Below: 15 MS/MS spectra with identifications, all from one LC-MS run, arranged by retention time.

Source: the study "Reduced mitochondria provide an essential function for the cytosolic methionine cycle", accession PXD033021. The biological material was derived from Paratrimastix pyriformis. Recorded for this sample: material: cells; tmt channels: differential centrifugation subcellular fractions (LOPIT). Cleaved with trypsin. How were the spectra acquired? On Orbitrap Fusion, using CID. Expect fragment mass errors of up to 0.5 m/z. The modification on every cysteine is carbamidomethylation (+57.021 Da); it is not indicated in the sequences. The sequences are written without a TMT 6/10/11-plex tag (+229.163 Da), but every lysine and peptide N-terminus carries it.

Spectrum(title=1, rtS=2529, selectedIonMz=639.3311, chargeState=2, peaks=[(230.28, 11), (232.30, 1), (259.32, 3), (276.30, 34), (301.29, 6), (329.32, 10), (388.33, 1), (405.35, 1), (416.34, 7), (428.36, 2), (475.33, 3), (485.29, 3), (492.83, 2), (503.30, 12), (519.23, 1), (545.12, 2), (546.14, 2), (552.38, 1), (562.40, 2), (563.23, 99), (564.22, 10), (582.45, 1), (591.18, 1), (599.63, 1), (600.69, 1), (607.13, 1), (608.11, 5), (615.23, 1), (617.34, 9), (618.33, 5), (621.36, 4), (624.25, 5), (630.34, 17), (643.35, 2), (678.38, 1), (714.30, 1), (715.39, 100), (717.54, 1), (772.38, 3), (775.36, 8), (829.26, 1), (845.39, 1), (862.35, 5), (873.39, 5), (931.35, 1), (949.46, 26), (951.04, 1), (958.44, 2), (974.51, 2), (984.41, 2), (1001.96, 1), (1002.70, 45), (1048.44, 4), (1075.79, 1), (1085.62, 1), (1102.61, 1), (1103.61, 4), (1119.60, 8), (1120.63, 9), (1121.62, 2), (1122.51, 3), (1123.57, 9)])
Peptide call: VSSPDGTETR
Match confidence: 0.99
Explained peaks:
715.39 → b5
563.23 → y5
1002.70 → b8
276.30 → y2
949.46 → y9
630.34 → p-H2O(2+)
503.30 → b3
329.32 → b1
564.22 → y5+i
775.36 → y7
416.34 → b2
301.29 → a1
862.35 → y8
873.39 → b7
1103.61 → b9
772.38 → b6
485.29 → b3-H2O
974.51 → a8
984.41 → b8-H2O
546.14 → y5-NH3

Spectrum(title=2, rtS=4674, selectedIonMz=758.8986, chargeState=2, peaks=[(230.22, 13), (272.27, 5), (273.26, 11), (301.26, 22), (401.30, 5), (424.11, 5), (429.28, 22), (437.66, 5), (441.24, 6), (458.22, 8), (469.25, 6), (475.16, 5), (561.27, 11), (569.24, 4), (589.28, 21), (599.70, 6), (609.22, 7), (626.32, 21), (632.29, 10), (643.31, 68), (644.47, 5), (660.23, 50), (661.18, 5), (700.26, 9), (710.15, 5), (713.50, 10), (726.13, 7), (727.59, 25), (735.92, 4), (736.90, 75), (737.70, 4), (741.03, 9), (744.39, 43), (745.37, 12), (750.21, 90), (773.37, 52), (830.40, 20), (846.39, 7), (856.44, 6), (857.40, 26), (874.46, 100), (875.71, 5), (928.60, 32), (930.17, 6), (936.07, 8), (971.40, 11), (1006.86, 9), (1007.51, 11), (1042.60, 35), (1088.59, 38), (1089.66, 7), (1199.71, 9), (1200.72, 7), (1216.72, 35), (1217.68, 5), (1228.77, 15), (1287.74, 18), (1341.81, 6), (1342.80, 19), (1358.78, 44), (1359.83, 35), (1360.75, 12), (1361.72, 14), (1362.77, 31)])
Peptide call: AQCAITPAWNR
Match confidence: 0.99
Explained peaks:
874.46 → b6
750.21 → p-H2O(2+)
643.31 → y5
773.37 → b5
660.23 → b4
744.39 → y6
1088.59 → y9
1042.60 → b8
1216.72 → y10
928.60 → y8
857.40 → y7 or b6-NH3
429.28 → b2
301.26 → b1
589.28 → b3
626.32 → y5-NH3
1342.80 → b10
1228.77 → b9
745.37 → y6+i
561.27 → a3
273.26 → a1
971.40 → b7
632.29 → a4
458.22 → y3-NH3
846.39 → a6
1089.66 → y9+i
856.44 → b6-H2O
661.18 → b4+i
272.27 → y2-NH3
1217.68 → y10+i
401.30 → a2
644.47 → y5+i
475.16 → y3

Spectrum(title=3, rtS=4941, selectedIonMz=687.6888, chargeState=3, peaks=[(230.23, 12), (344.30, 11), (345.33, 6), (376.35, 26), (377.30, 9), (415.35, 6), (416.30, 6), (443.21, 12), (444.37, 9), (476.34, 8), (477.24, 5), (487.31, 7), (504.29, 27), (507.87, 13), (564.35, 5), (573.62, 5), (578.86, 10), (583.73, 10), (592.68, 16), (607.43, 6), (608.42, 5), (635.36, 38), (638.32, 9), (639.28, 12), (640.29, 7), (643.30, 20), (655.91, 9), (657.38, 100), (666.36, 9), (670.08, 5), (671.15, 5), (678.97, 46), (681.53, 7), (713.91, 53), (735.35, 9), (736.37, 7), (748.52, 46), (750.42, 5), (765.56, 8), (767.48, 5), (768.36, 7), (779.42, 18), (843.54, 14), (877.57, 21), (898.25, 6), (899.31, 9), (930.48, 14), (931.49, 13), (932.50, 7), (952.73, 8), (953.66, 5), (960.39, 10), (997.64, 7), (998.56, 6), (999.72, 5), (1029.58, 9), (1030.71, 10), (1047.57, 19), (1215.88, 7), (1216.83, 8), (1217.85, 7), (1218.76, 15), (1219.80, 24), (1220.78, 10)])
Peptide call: YYSPGYSHELMQK
Match confidence: 0.99
Explained peaks:
657.38 → b9(2+)
713.91 → b10(2+)
748.52 → y4
635.36 → y3
504.29 → y2
376.35 → y1
877.57 → y5
643.30 → b3
1047.57 → b7
779.42 → b11(2+) or b5-H2O
592.68 → b8(2+)
843.54 → b12(2+)
507.87 → y6(2+)
960.39 → b6
583.73 → b8-H2O(2+)
377.30 → y1+i
1029.58 → b7-H2O
487.31 → y2-NH3
997.64 → y6-NH3

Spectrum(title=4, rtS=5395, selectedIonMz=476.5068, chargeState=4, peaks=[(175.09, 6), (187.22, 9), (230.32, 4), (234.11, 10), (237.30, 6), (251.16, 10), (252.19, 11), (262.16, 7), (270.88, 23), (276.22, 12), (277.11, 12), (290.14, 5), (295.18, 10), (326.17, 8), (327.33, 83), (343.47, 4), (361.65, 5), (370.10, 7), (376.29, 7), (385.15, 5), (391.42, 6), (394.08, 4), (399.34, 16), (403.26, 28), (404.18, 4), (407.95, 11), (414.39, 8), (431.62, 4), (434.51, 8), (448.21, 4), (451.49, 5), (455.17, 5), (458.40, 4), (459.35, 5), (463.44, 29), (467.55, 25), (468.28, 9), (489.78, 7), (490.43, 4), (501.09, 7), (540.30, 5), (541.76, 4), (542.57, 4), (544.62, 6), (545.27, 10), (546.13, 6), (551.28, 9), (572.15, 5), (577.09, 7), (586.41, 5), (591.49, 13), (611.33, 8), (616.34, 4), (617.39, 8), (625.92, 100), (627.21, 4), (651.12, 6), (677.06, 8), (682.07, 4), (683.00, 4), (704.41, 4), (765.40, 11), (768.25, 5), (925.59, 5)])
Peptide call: LAHMDQPIDLHIDR
Match confidence: 0.99
Explained peaks:
625.92 → b9(2+)
327.33 → y5(2+) or y8(3+)
463.44 → b6(2+)
403.26 → y3
270.88 → y4(2+)
399.34 → b5(2+)
276.22 → b3(2+)
407.95 → y10(3+)
545.27 → y9-NH3(2+) or y9-H2O(2+)
551.28 → b3
611.33 → y10(2+)
677.06 → y11(2+)
414.39 → b2
489.78 → y8(2+)
175.09 → y1
540.30 → y4
925.59 → b6
290.14 → y2
404.18 → y3+i

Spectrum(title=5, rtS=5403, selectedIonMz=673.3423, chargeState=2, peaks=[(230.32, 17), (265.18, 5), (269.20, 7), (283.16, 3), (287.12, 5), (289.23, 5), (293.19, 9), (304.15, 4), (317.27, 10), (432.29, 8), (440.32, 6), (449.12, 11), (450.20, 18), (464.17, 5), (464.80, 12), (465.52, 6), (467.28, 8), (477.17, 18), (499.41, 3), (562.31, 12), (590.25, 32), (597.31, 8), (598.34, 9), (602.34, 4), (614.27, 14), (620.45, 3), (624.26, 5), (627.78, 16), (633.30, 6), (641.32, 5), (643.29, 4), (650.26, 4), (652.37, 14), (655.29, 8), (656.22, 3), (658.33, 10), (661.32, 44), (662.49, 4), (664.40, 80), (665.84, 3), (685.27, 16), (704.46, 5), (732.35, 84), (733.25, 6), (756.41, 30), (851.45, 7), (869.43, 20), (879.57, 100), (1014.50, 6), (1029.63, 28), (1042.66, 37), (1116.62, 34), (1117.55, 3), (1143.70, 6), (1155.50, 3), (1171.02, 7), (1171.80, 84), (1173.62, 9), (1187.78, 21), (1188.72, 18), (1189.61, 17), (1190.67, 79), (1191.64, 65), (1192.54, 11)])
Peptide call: SCLAAFYER
Match confidence: 0.99
Explained peaks:
879.57 → b6
732.35 → b5
664.40 → p-H2O(2+)
661.32 → b4
1042.66 → b7
590.25 → b3
756.41 → y6
1029.63 → y8
869.43 → y7
450.20 → y3-NH3
477.17 → b2
685.27 → y5
614.27 → y4
562.31 → a3
449.12 → y3-H2O or a2
317.27 → b1
597.31 → y4-NH3
467.28 → y3
733.25 → b5+i
1014.50 → a7
633.30 → a4
289.23 → a1
287.12 → y2-NH3
704.46 → a5
304.15 → y2
643.29 → b4-H2O
662.49 → b4+i

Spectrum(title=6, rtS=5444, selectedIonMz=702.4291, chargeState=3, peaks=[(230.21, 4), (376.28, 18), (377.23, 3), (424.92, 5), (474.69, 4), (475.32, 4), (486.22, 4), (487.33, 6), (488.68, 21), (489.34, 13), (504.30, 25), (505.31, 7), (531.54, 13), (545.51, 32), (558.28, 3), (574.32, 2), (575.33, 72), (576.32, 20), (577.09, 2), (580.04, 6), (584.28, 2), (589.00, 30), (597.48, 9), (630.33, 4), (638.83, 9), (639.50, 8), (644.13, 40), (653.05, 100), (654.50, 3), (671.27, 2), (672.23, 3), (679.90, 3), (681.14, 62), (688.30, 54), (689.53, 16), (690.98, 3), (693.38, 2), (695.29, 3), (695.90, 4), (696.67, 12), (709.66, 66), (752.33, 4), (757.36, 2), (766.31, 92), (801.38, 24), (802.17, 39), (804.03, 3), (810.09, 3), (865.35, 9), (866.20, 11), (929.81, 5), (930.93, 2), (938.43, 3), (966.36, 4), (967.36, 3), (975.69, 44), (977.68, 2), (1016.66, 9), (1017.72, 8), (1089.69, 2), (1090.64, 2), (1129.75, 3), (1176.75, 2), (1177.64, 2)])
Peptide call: KCTQISQLIAQK
Match confidence: 0.99
Explained peaks:
653.05 → b7(2+)
766.31 → b9(2+)
575.33 → y3
709.66 → b8(2+)
688.30 → y4
644.13 → b7-H2O(2+)
545.51 → b5(2+)
589.00 → b6(2+)
504.30 → y2
801.38 → y5 or b10(2+)
488.68 → b4(2+)
576.32 → y3+i
376.28 → y1
696.67 → p-H2O(3+)
1016.66 → y7
865.35 → b11(2+)
505.31 → y2+i
487.33 → y2-NH3
424.92 → b3(2+)
558.28 → y3-NH3
1129.75 → y8
377.23 → y1+i
679.90 → y10(2+)
1089.69 → b5
1176.75 → b6

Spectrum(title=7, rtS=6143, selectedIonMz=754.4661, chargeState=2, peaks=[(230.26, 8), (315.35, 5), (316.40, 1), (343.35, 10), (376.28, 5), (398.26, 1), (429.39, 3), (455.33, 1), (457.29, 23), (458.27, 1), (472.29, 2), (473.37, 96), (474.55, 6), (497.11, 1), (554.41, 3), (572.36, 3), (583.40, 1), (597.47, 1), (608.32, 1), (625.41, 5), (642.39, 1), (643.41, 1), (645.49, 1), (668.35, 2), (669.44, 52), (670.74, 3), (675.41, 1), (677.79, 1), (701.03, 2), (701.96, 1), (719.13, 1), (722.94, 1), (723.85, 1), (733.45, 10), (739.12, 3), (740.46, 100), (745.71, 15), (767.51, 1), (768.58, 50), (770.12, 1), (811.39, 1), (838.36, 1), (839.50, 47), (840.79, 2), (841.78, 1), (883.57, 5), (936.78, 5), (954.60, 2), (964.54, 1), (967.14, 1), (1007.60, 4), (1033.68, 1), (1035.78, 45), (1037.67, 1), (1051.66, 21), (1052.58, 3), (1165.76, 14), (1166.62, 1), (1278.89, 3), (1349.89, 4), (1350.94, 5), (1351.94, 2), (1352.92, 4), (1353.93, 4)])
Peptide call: INPADVPVPK
Match confidence: 0.99
Explained peaks:
740.46 → b5
473.37 → y2
669.44 → y4
768.58 → y5
839.50 → b6
1035.78 → b8
457.29 → b2
1051.66 → y8
745.71 → p-H2O(2+)
1165.76 → y9
343.35 → b1
474.55 → y2+i
376.28 → y1
883.57 → y6
315.35 → a1
625.41 → b4
1007.60 → a8
572.36 → y3
429.39 → a2
1052.58 → y8+i
954.60 → y7
458.27 → b2+i
1166.62 → y9+i

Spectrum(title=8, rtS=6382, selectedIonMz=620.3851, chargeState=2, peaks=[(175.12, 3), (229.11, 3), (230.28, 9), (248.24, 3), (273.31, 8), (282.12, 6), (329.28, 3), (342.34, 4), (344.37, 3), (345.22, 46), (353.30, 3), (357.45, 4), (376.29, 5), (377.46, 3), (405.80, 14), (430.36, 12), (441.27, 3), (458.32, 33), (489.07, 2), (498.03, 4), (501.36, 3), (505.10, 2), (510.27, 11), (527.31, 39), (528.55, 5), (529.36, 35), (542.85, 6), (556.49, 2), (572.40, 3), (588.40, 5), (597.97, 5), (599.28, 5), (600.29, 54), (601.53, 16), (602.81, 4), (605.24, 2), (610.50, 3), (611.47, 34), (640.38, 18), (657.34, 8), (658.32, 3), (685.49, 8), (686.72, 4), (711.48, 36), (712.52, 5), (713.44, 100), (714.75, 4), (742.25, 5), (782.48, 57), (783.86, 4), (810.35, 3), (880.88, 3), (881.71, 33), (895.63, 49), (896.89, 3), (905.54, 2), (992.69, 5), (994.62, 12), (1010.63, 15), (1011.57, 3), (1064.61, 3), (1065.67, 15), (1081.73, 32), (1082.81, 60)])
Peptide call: DLAALPAIAR
Match confidence: 0.99
Explained peaks:
713.44 → b5
782.48 → y8
600.29 → b4
895.63 → y9
345.22 → b1
527.31 → y5
711.48 → y7
529.36 → b3
611.47 → p-H2O(2+)
458.32 → b2
640.38 → y6
1065.67 → b9
994.62 → b8
430.36 → y4 or a2
510.27 → y5-NH3
685.49 → a5
712.52 → y7+i
229.11 → y2-NH3
572.40 → a4
501.36 → a3
175.12 → y1

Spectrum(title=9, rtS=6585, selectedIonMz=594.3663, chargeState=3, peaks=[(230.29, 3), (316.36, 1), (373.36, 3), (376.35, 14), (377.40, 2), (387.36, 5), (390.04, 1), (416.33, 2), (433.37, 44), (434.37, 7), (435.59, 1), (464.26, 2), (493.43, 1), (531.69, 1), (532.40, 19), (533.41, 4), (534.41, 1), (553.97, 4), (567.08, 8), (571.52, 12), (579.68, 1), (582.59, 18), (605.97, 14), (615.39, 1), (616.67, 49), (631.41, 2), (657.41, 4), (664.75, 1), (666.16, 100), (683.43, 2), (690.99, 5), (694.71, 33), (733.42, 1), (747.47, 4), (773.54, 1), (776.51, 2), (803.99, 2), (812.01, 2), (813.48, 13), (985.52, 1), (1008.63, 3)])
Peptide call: WKPGPADLGILR
Match confidence: 0.90
Explained peaks:
605.97 → b7(2+)
571.52 → y5
690.99 → b9(2+)
387.36 → b2(2+)
747.47 → b10(2+)
1008.63 → y10

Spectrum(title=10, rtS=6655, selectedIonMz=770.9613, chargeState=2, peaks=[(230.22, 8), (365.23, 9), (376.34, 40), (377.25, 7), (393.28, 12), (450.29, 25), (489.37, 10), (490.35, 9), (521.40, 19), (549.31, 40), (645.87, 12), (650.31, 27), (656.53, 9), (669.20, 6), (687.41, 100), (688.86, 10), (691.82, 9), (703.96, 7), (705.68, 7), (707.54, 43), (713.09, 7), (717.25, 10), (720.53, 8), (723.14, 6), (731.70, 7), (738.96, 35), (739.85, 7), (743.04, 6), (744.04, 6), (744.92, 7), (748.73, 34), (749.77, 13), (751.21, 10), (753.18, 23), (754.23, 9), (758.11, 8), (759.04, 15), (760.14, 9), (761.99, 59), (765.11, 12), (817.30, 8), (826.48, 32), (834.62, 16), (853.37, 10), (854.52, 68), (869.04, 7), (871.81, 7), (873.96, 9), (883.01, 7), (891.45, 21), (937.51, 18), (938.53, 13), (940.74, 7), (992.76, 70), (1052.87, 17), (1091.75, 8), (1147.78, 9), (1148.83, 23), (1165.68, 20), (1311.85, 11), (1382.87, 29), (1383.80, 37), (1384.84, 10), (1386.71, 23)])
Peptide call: YGVTGFPTIK
Match confidence: 0.99
Explained peaks:
687.41 → y4
992.76 → y7
854.52 → b6
761.99 → p-H2O(2+)
707.54 → b5
549.31 → b3
376.34 → y1
650.31 → b4
450.29 → b2
1148.83 → y9
891.45 → y6
1165.68 → b9
521.40 → a3
834.62 → y5
393.28 → b1
489.37 → y2
1147.78 → b9-H2O
365.23 → a1
1091.75 → y8
377.25 → y1+i

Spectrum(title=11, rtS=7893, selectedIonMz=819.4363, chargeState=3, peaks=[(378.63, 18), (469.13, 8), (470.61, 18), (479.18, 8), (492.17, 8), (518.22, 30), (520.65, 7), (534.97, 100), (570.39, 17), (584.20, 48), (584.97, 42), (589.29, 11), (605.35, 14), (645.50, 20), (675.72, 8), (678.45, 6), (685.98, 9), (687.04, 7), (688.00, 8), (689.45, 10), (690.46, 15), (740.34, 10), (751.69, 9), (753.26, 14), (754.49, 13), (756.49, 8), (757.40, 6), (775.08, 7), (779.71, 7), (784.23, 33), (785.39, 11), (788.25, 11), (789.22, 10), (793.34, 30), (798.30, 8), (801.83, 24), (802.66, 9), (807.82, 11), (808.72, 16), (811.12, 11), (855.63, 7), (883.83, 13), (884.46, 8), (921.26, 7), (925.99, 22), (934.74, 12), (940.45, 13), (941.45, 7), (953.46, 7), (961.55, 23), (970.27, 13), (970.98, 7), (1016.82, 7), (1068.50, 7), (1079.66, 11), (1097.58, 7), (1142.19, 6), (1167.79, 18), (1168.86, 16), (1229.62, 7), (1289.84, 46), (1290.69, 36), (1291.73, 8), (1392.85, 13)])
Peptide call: LFEHIAQVPLEEMTAPM[Oxidation]VR
Match confidence: 0.90
Explained peaks:
534.97 → b7(2+)
584.20 → b8(2+)
1289.84 → y11
1290.69 → y11+i
518.22 → y4
645.50 → y11(2+)
1167.79 → b8
1168.86 → b8+i
690.46 → y6
940.45 → b6
970.27 → b15(2+)
934.74 → b14(2+)
589.29 → y5
1079.66 → y9
689.45 → b10(2+)
685.98 → y12-H2O(2+)
884.46 → b13(2+)
756.49 → b4
1068.50 → b7
941.45 → b6+i

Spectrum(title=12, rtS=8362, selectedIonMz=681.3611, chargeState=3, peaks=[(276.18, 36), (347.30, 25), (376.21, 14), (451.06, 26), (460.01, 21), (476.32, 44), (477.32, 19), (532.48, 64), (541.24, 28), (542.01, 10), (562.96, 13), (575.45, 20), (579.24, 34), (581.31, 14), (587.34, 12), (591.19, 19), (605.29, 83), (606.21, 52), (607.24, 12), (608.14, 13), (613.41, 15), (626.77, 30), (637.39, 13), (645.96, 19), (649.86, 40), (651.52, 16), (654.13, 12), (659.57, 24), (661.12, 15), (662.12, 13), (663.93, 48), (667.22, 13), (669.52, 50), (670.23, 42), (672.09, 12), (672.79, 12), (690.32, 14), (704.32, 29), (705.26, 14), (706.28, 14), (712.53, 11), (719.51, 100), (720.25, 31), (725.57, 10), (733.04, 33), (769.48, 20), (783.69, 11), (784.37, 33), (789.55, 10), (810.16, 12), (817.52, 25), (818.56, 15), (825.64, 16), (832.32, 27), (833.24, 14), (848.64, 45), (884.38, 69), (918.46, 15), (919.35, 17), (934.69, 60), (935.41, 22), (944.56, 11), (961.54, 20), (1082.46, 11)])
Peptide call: FVVLETYEQVEEATR
Match confidence: 0.99
Explained peaks:
719.51 → b10(2+)
605.29 → y5
884.38 → b13(2+)
532.48 → b7-H2O(2+)
934.69 → b14(2+)
848.64 → b12(2+)
476.32 → b2 or y4
670.23 → b9(2+)
276.18 → y2
784.37 → y13(2+) or b11(2+)
704.32 → y6
541.24 → b7(2+)
817.52 → b5
347.30 → y3
961.54 → y8
575.45 → b3
918.46 → b6
613.41 → y10(2+)
818.56 → b5+i
705.26 → y6+i
562.96 → y9(2+)
789.55 → a5

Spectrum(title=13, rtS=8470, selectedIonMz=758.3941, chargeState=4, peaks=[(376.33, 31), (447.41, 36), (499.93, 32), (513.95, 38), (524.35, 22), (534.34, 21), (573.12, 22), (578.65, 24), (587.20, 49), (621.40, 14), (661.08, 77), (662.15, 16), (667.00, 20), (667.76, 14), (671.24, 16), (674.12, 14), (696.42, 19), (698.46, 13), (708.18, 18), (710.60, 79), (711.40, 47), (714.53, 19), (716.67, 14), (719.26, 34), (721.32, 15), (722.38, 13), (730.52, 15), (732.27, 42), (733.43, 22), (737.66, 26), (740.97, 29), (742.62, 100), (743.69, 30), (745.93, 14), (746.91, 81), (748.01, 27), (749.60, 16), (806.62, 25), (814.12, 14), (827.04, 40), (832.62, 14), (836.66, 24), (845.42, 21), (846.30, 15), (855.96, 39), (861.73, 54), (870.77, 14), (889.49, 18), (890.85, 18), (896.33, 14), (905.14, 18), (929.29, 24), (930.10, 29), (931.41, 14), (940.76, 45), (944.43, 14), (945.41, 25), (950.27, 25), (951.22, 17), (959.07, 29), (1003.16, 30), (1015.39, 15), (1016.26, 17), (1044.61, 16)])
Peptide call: NM[Oxidation]ILGDHFFVTPPDSVAVIAHYWR
Match confidence: 0.99
Explained peaks:
710.60 → b10(2+)
661.08 → b9(2+) or y4
732.27 → y5
855.96 → y15(2+)
513.95 → b7(2+)
1003.16 → y17(2+)
959.07 → b15(2+)
806.62 → y14(2+)
733.43 → y5+i
524.35 → y3
845.42 → y6
889.49 → b6
1015.39 → y8
944.43 → y7

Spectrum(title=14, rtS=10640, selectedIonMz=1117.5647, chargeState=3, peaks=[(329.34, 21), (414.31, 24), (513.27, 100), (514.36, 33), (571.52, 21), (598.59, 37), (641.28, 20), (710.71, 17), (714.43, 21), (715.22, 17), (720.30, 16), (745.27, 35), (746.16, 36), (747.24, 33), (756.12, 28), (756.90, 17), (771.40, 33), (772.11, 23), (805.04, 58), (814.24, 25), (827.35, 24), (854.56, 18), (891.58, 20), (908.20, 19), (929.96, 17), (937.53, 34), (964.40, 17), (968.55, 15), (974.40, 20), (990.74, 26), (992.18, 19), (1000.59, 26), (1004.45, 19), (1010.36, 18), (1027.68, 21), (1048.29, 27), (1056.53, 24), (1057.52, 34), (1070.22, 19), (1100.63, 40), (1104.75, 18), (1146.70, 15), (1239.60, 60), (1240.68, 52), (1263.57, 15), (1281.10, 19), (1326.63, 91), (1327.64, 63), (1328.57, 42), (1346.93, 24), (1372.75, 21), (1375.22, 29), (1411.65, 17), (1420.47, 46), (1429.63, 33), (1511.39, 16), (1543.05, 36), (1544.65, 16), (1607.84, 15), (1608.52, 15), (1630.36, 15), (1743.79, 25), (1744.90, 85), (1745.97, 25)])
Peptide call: LAAIFPDWDLGLSDPALSPDEAADGAPSPGR
Match confidence: 0.99
Explained peaks:
513.27 → y5
1326.63 → y14
1327.64 → y14+i
1239.60 → y13
1240.68 → y13+i
598.59 → b4
745.27 → b5
514.36 → y5+i
1375.22 → b25-H2O(2+)
756.12 → y16(2+)
990.74 → y21(2+)
1743.79 → b14
827.35 → y9
414.31 → b2
1056.53 → b18(2+)
1346.93 → b24-H2O(2+)
1027.68 → y11
329.34 → y3
641.28 → y7
1104.75 → y23(2+)
720.30 → y15(2+)
1607.84 → y17

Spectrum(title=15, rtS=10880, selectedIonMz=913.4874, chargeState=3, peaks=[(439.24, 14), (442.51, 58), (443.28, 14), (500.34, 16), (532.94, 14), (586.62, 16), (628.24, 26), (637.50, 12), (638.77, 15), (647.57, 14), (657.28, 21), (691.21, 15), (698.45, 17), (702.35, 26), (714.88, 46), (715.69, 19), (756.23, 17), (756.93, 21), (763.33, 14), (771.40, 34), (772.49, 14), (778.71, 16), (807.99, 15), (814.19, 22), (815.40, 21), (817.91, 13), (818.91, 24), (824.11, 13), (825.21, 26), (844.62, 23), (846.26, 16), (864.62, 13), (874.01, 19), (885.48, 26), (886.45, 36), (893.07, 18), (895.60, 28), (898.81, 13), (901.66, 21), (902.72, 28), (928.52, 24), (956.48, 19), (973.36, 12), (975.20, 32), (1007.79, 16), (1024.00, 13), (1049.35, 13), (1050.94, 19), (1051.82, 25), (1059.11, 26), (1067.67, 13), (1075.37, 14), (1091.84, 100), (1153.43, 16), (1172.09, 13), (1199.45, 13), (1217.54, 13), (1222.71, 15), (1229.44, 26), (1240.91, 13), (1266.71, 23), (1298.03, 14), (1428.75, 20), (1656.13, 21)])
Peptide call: DPDWAPFLSVALLQAEQADPVAR
Match confidence: 0.90
Explained peaks:
1091.84 → y20(2+) or b18(2+)
442.51 → y4
714.88 → b11(2+)
771.40 → b12(2+)
885.48 → y8
628.24 → y6
1428.75 → b11
956.48 → y9